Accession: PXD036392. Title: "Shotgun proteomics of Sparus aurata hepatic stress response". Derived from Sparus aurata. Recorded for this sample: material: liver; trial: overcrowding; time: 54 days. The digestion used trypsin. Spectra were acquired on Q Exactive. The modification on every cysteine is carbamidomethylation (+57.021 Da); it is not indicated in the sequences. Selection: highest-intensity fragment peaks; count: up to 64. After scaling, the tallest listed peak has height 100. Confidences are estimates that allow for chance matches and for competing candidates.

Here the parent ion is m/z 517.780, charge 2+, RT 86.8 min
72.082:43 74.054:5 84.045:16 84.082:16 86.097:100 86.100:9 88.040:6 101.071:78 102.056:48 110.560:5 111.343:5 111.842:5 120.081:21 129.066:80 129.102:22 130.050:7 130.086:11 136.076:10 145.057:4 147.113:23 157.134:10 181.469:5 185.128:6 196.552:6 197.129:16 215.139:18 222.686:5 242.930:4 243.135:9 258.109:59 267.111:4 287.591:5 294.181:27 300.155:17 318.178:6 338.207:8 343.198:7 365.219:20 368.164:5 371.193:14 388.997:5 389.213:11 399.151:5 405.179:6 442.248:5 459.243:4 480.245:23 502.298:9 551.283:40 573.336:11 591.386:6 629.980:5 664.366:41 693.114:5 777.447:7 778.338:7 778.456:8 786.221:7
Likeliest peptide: GAEILADAFK
Confidence in the match: 0.99
Mods: none
Chemical formula: C47H75N11O15
Calculated monoisotopic mass: 1033.5444 Da
Backbone bonds with an ion: 8 of 9
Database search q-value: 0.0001
Protein: Dimethylarginine dimethylaminohydrolase 1 (DDAH1, A0A671Y2H0)
Location: 147-156
Observed mass: 1033.545 Da
What each peak is:
  84.045 imm. E-H2O
  84.082 imm. K-NH3
  86.097 imm. L/I
  88.040 imm. D
  101.071 a2
  102.056 imm. E
  120.081 imm. F
  129.066 b2
  129.102 y1-H2O
  130.086 y1-NH3
  147.113 y1
  157.134 int. LA-CO
  185.128 int. LA
  215.139 int. EI-CO
  243.135 int. EI
  258.109 b3
  294.181 y2
  300.155 int. LAD
  343.198 a4
  365.219 y3
  371.193 b4
  405.179 int. ADAF
  480.245 y4
  551.283 y5
  664.366 y6
  777.447 y7